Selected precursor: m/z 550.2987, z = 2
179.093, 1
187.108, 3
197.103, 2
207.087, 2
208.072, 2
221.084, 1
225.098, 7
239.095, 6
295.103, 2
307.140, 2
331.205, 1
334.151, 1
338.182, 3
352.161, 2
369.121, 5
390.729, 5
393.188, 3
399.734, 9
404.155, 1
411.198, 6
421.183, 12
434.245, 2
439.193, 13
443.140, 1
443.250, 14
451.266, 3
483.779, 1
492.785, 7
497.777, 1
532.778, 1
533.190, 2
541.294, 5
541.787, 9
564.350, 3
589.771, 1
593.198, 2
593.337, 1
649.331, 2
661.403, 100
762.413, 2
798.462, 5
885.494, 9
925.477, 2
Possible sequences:
1. DVSHPIIYR, near certain
Mods: none
Monoisotopic mass: 1098.5822 Da
Precursor mass error: +0.6 ppm
Bonds covered: 8 of 8
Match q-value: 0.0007
Organism: Homo sapiens
Precursor neutral mass: 1098.583 Da
Fragment assignments:
  187.11 a2
  197.10 SH-CO internal
  207.09 SH-H2O internal
  225.10 SH internal
  331.21 y5 2+
  338.18 y2
  399.73 y6 2+
  411.20 a4
  421.18 b4-H2O
  439.19 b4
  443.25 y7 2+
  451.27 y3
  483.78 y8-H2O 2+
  492.79 y8 2+
  541.29 precursor-H2O 2+
  541.79 precursor-NH3 2+
  564.35 y4
  649.33 b6
  661.40 y5
  762.41 b7
  798.46 y6
  885.49 y7
  925.48 b8

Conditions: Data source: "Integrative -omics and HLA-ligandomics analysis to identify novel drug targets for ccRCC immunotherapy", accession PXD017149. Organism of origin: Homo sapiens. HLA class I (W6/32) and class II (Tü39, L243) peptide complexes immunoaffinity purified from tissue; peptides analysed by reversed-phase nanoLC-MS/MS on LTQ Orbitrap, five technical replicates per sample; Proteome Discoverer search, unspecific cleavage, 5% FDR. Conditions of this sample: material: kidney tumor tissue; clinical group: clear cell renal cell carcinoma. The peptides were not produced by a protease digestion step. Setup: LTQ Orbitrap, CID.